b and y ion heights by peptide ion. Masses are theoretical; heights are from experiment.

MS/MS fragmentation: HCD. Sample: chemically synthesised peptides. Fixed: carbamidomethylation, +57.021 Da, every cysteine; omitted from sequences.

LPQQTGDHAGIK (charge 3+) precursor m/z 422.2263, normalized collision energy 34
147.113, 1.000 [y1];
211.144, 0.134 [b2];
260.197, 0.150 [y2];
263.161, 0.235 [y5 2+];
317.218, 0.551 [y3];
320.674, 0.048 [y6 2+];
339.203, 0.024 [b3];
349.185, 0.120 [y7 2+];
388.255, 0.760 [y4];
399.709, 0.252 [y8 2+];
439.212, 0.075 [b8 2+];
463.738, 0.019 [y9 2+];
467.261, 0.030 [b4];
503.241, 0.109 [b10 2+];
525.314, 0.614 [y5];
527.767, 0.018 [y10 2+];
559.783, 0.026 [b11 2+];
576.294, 0.089 [y11 2+];
640.341, 0.153 [y6];
697.363, 0.534 [y7];
740.357, 0.059 [b7];
798.410, 0.789 [y8];
926.469, 0.216 [y9];
1005.475, 0.034 [b10];
1054.528, 0.065 [y10]

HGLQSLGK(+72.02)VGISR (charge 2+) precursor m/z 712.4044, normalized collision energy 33
175.119, 0.240 [y1];
195.088, 0.872 [b2];
262.151, 0.086 [y2];
308.172, 0.369 [b3];
375.235, 0.029 [y3];
432.257, 0.233 [y4];
436.230, 0.232 [b4];
523.262, 0.083 [b5];
531.325, 0.141 [y5];
636.346, 0.054 [b6];
693.368, 0.054 [b7];
731.441, 0.071 [y6];
788.462, 0.511 [y7];
893.484, 0.090 [b8];
901.547, 0.247 [y8];
988.579, 0.715 [y9];
992.552, 0.089 [b9];
1049.574, 0.067 [b10];
1116.637, 0.661 [y10];
1162.658, 0.033 [b11];
1229.721, 0.662 [y11];
1286.743, 1.000 [y12]

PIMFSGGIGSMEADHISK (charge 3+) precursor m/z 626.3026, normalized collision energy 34
147.113, 0.526 [y1];
211.144, 1.000 [b2];
234.145, 0.434 [y2];
300.161, 0.100 [y5 2+];
342.185, 0.241 [b3];
347.229, 0.164 [y3];
400.201, 0.120 [y7 2+];
465.721, 0.151 [y8 2+];
484.288, 0.378 [y4];
599.315, 0.254 [y5];
670.352, 0.407 [y6];
690.328, 0.258 [b7];
799.394, 0.448 [y7];
930.435, 0.343 [y8];
1017.467, 0.258 [y9];
1074.488, 0.929 [y10];
1187.573, 0.097 [y11];
1301.615, 0.151 [y13];
1388.647, 0.231 [y14]

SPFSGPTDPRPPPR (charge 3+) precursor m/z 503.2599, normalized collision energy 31
175.119, 0.120 [y1];
185.092, 0.080 [b2];
233.642, 0.008 [y4 2+];
272.172, 0.014 [y2];
311.693, 0.010 [y5 2+];
332.160, 0.042 [b3];
360.219, 1.000 [y6 2+];
369.224, 0.008 [y3];
419.193, 0.021 [b4];
466.277, 0.098 [y4];
516.783, 0.011 [y9 2+];
545.294, 0.089 [y10 2+];
570.278, 0.002 [b11 2+];
588.810, 0.089 [y11 2+];
662.344, 0.056 [y12 2+];
674.314, 0.003 [b7];
719.431, 0.012 [y6];
789.341, 0.031 [b8];
1089.580, 0.001 [y10]

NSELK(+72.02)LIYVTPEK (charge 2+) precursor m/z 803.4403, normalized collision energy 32
147.113, 0.373 [y1];
202.082, 0.456 [b2];
276.155, 0.155 [y2];
331.125, 0.619 [b3];
373.208, 1.000 [y3];
425.239, 0.135 [y7 2+];
474.256, 0.539 [y4];
573.324, 0.177 [y5];
617.340, 0.107 [b10 2+];
644.325, 0.179 [b5];
730.388, 0.008 [b12 2+];
736.388, 0.601 [y6];
757.409, 0.156 [b6];
849.472, 0.389 [y7];
870.493, 0.102 [b7];
962.556, 0.548 [y8];
1033.556, 0.015 [b8];
1162.672, 0.441 [y9];
1275.756, 0.057 [y10];
1404.798, 0.045 [y11]